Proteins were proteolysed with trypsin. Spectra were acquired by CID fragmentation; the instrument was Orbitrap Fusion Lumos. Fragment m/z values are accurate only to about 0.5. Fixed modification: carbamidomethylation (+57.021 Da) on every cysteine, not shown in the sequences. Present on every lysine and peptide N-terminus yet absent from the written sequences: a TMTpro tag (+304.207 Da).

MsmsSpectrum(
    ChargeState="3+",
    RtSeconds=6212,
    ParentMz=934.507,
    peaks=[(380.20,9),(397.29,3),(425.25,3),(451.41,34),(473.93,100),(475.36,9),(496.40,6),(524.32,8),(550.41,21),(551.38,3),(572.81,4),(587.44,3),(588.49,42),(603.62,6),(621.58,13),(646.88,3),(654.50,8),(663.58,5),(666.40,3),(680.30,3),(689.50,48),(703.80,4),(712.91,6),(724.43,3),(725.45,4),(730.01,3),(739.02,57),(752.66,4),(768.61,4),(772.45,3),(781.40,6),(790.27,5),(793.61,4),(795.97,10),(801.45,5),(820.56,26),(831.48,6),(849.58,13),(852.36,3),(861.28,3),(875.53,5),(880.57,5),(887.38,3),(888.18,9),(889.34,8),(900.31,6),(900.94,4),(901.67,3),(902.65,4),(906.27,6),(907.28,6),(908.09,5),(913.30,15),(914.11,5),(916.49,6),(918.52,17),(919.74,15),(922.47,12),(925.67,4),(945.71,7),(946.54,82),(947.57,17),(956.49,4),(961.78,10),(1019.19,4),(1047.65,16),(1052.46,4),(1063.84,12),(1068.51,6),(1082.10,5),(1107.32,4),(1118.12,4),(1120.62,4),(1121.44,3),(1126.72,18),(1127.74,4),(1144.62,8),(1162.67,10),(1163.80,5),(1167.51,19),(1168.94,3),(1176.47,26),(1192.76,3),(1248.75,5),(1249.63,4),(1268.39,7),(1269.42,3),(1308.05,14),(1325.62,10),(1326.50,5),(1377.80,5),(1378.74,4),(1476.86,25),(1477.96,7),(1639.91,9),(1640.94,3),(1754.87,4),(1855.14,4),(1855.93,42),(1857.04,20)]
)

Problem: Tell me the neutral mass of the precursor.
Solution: Multiplying (m/z − 1.00728) by 3 gives a neutral mass of 2800.499 Da.

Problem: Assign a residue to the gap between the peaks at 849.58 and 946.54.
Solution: Gap: 96.96 | Match: proline (P) | Residue mass: 97.05

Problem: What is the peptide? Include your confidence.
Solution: GLLPSQYGQEVYDTPPMAVK (prob. 0.99)

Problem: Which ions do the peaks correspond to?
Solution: 451.41 y1 +K, 550.41 y2 +V, 621.58 y3 +A, 752.66 y4 +M, 849.58 y5 +P, 946.54 y6 +P, 473.93 y6^2, 1047.65 y7 +T, 524.32 y7^2, 1162.67 y8 +D, 1325.62 y9 +Y, 712.91 y10^2 +V, 475.36 b2 +GL, 588.49 b3 +L, 772.45 b5 +PS, 1063.84 b7 +QY, 1120.62 b8 +G, 1248.75 b9 +Q, 1377.80 b10 +E, 689.50 b10^2, 1476.86 b11 +V, 739.02 b11^2, 1639.91 b12 +Y, 820.56 b12^2, 1754.87 b13 +D, 1855.93 b14 +T, 1126.72 b18^2, 1176.47 b19^2 +V, 1144.62 y8-18, 1082.10 b17-18^2, 551.38 y2 M+1, 947.57 y6 M+1, 1121.44 b8 M+1, 1163.80 y8 M+1, 1249.63 b9 M+1, 1326.50 y9 M+1, 1378.74 b10 M+1, 1477.96 b11 M+1, 1640.94 b12 M+1, 1857.04 b14 M+1

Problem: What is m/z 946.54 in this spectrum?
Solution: The ion at m/z 946.54 is y6, corresponding to the last 6 residues (PPMAVK), charge 1+.

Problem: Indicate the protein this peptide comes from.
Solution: Breast cancer anti-estrogen resistance protein 1 (BCAR1, P56945), residues 256 to 275.